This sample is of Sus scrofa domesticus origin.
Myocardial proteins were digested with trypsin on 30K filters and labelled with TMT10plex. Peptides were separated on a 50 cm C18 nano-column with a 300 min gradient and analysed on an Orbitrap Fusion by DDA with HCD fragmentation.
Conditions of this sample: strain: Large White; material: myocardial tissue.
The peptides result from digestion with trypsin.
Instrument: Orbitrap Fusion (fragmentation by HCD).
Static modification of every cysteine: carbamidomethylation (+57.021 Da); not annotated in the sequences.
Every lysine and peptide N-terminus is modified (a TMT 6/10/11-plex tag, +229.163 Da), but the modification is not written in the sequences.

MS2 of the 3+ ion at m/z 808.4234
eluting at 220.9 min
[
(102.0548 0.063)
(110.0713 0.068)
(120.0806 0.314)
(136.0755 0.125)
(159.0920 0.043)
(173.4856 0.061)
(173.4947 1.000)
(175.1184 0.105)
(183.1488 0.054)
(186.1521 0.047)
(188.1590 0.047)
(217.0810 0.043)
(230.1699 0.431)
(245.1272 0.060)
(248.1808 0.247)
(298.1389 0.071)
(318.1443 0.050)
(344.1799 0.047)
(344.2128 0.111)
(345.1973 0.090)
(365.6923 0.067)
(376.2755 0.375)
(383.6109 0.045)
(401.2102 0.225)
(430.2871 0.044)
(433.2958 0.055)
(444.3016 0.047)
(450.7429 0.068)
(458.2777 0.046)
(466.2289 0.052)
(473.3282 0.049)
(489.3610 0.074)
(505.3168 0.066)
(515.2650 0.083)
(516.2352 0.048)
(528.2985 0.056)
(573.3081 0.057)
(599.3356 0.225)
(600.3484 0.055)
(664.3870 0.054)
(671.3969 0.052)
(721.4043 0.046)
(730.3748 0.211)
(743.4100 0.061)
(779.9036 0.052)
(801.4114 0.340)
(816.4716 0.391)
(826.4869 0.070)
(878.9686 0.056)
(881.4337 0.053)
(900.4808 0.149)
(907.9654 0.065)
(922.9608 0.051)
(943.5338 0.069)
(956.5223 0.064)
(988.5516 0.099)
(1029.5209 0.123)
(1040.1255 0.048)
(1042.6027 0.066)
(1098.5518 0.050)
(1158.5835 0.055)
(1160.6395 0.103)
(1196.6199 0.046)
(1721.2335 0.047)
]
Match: NPSAMAVESFTATAPFVQIGR (confident)
Modifications: only the fixed ones | Calculated monoisotopic mass: 2422.2518 Da | Mass error: -1.4 ppm | Explained intensity: 38% | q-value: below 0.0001 | Residues whose order the peaks leave open: P2-S3, S9-F10, T11-A12, T13-A14, P15-G20
Annotation: 230.1699: tag ion; 816.4716: y7; 801.4114: b6; 120.0806: immonium F; 599.3356: b4; 730.3748: b5; 900.4808: b7; 1029.5209: b8; 344.2128: b1; 175.1184: y1; 1160.6395: y11; 988.5516: y9; 102.0548: immonium E; 528.2985: b3; 1098.5518: b9-H2O